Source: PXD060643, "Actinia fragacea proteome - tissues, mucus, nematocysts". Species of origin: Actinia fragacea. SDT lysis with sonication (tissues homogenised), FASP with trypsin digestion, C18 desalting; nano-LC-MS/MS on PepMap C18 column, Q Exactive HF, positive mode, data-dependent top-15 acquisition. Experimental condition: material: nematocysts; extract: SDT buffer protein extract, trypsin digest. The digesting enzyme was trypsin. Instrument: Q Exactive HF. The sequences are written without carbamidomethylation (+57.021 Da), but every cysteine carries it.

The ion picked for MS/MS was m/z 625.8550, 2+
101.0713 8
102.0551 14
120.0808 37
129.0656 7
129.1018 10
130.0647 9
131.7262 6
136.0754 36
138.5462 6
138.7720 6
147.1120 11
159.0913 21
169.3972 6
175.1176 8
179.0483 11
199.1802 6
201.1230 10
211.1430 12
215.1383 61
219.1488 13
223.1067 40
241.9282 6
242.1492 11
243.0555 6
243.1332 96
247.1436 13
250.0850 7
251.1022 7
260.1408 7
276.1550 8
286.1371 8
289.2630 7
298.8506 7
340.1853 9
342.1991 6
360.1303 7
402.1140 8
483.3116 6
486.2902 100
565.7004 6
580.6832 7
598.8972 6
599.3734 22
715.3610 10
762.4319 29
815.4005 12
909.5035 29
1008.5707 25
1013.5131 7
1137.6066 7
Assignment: IEVFYLPLEK (99%)
PTMs: none | Calculated mass: 1249.6958 Da | Share of listed intensity explained: 66% | Precursor neutral mass: 1249.695 Da
Labelled peaks: 486.29 (y4), 243.13 (b2), 215.14 (a2), 120.08 (immonium F), 136.08 (immonium Y), 762.43 (y6), 909.50 (y7), 1008.57 (y8), 599.37 (y5), 102.06 (immonium E), 247.14 (int(VF)), 219.15 (int(VF-CO)), 211.14 (int(LP)), 147.11 (y1), 129.10 (y1-H2O), 340.19 (int(PLE)), 276.16 (y2), 1137.61 (y9), 342.20 (b3)